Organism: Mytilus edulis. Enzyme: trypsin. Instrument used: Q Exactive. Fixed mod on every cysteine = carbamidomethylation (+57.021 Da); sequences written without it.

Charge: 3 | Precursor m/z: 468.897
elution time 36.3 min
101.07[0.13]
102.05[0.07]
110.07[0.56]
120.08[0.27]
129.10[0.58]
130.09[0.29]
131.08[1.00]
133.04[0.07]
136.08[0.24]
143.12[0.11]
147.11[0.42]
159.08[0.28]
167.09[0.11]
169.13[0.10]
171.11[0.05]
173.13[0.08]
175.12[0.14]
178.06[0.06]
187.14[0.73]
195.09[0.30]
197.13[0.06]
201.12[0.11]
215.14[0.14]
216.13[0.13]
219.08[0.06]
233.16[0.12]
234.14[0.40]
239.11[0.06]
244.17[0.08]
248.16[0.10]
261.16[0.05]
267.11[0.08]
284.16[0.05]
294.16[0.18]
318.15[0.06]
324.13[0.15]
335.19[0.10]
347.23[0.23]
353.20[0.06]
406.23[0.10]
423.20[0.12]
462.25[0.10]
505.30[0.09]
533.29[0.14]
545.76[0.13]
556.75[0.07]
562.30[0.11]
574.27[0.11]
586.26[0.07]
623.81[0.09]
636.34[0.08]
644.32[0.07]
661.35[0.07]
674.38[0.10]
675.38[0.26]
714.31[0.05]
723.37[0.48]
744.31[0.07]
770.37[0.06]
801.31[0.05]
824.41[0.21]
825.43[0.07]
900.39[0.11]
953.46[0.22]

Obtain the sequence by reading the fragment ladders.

For precursor m/z 468.897 and charge 3+: neutral mass 1403.669 Da.

y ladder (C-terminus first), start = water + proton (19.018):
y1 147.11: +128.09 = K
y2 234.14: +87.03 = S
y3 347.23: +113.09 = L/I
y4 462.25: +115.02 = D
y5 533.29: +71.04 = A
y6 661.35: +128.06 = Q
y7 824.41: +163.06 = Y
y8 953.46: +129.05 = E
Gap from the last y ion to MH+: 451.22 = a gap, not read here

Result: [451.22 Da]EYQADLSK, incomplete where a mass is shown. L is written for L/I.

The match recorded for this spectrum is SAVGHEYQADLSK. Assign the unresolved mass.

- SAVGH: calculated 451.218, observed 451.22
The whole peptide comes to 1403.668 Da, against 1403.669 measured.

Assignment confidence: almost certain, 99%
Fragment matches:
101.07  Q immonium
102.05  E immonium
110.07  H immonium
129.10  y1-H2O
130.09  y1-NH3
131.08  a2
136.08  Y immonium
143.12  int AV-CO
147.11  y1
159.08  b2
167.09  int GH-CO
171.11  int AV
173.13  int LS-CO
195.09  int GH
201.12  int LS
216.13  y2-H2O
234.14  y2
239.11  int HE-CO
267.11  int HE
294.16  int VGH
324.13  int GHE
347.23  y3
423.20  int VGHE
462.25  y4
533.29  y5
545.76  y9²⁺
574.27  y10²⁺
623.81  y11²⁺
644.32  y6-NH3
661.35  y6
824.41  y7
953.46  y8